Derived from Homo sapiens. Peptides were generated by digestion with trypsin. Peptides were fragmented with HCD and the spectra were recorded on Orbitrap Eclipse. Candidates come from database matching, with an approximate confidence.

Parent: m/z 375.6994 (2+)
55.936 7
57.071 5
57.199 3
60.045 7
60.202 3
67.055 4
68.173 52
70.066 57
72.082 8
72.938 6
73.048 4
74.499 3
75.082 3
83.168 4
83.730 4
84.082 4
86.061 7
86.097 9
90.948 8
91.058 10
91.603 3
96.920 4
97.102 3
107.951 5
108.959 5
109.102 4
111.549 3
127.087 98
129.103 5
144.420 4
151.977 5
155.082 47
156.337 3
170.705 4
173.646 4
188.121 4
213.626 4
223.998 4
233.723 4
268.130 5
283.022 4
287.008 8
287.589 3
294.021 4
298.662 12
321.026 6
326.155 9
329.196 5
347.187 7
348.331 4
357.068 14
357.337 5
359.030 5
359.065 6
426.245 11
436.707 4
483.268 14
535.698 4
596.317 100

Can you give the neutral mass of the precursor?
From (m/z − 1.00728) × 2 we get 749.384 Da.

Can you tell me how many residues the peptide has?
8 amino acid residues.

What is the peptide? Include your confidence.
GPP[Oxidation]GPPGR (0.90)

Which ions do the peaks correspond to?
70.066: imm P
127.087: a2
155.082: b2
213.626: y4++
268.130: b3
298.662: y6++
329.196: y3
347.187: y7++
426.245: y4
483.268: y5
596.317: y6

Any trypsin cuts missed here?
Count: 0.